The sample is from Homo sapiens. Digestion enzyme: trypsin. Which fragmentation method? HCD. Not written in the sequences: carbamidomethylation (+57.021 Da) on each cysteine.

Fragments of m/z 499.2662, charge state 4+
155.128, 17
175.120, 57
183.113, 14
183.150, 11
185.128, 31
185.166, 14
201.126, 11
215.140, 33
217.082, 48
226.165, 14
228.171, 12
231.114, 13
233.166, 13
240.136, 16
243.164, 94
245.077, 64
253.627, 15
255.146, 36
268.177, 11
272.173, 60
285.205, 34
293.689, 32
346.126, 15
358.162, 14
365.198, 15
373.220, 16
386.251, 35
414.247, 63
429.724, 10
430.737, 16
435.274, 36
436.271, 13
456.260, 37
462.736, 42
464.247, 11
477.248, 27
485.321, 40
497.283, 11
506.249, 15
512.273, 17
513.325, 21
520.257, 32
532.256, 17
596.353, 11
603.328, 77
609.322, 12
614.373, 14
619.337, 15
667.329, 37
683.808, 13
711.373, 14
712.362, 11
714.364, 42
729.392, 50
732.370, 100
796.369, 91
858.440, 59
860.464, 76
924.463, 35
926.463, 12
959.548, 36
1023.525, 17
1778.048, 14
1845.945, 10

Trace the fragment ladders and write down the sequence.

The precursor appears at m/z 499.2662 with charge 4+; its neutral mass is 1993.036 Da.

y series, read from the C-terminus, starting from water plus a proton (19.018):
y1 175.120: +156.102 = R
y2 272.173: +97.053 = P
y3 373.220: +101.047 = T
y4 520.257: +147.037 = M(+15.99)
y5 667.329: +147.072 = F
y6 796.369: +129.040 = E
y7 924.463: +128.094 = K
y8 1023.525: +99.062 = V
MH+ exceeds the last y ion by 970.52, corresponding to a stretch that the mass alone does not identify

b series, read from the N-terminus, starting from a proton (1.007):
b2 285.205: +284.198 = a gap (could be K + R, in either order)
b3 414.247: +129.042 = E
b(n) 729.392: +315.145 = a stretch that the mass alone does not identify
b(n) 858.440: +129.048 = E

Given the precursor mass, the b ion at 858.440 and the y ion at 1023.525 break bonds that are 113.09 apart: L/I

Sequence with mass gaps: (284.198 Da)E(315.145 Da)ELVKEFM(+15.99)TPR. L stands for leucine or isoleucine, which have the same mass.

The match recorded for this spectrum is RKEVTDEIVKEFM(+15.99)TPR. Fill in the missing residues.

284.198: RK, 284.196 by calculation
315.145: VTD, 315.143 by calculation
Peptide mass: 1993.030 Da (calculated).

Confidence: secure
Fragment annotation: {"y1": 175.120, "internal-VT-H2O": 183.113, "internal-VT": 201.126, "internal-TD": 217.082, "internal-VK": 228.171, "internal-DE": 245.077, "y2-NH3": 255.146, "b2-NH3": 268.177, "y2": 272.173, "b2": 285.205, "internal-TDE": 346.126, "internal-DEI": 358.162, "b6++": 365.198, "y3": 373.220, "a3": 386.251, "b3": 414.247, "b7++": 429.724, "y7-CH4SO++": 430.737, "y4-CH4SO": 456.260, "y7++": 462.736, "y8++": 512.273, "y4": 520.257, "b5-H2O": 596.353, "y5-CH4SO": 603.328, "y5": 667.329, "b6-NH3": 712.362, "b6": 729.392, "y12-H2O++": 732.370, "y6": 796.369, "b7": 858.440, "y7-CH4SO": 860.464, "y7": 924.463, "y8": 1023.525}